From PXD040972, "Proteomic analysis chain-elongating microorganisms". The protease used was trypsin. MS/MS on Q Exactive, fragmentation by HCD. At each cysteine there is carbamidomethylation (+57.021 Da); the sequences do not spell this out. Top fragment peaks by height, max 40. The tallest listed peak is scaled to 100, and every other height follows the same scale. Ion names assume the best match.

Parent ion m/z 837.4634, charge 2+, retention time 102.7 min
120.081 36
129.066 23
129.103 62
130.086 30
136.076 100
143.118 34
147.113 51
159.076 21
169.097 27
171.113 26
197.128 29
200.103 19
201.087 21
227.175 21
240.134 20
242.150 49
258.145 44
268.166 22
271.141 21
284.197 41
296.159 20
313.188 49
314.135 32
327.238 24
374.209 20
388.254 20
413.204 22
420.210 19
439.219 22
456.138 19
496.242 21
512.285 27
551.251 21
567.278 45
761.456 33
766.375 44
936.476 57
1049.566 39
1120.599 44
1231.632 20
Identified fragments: {"y1 +K": 147.113, "y3 +YE": 439.219, "y5 +GA": 567.278, "y7 +AQ": 766.375, "y9 +GI": 936.476, "y10 +L": 1049.566, "y11 +A": 1120.599, "b2 +IG": 171.113, "b3 +I": 284.197, "y1-H2O": 129.103, "y1-NH3": 130.086, "y2-H2O": 258.145, "y12-NH3": 1231.632, "a2": 143.118, "int. GA": 129.066, "int. AQ": 200.103, "int. GIA": 242.150, "int. AAQ": 271.141, "int. QAL": 313.188, "imm Y": 136.076}
Sequences that fit:
1. IGIAAQALGIAQGAYEK (0.99)
Formula: C75H124N20O23
Calculated monoisotopic mass: 1672.9148 Da
Precursor error: -1.5 ppm
Explained intensity: 63%
Residues the ladder does not order: I1-G2, A4-Q6, G9-I10, A11-Q12, G13-A14, Y15-E16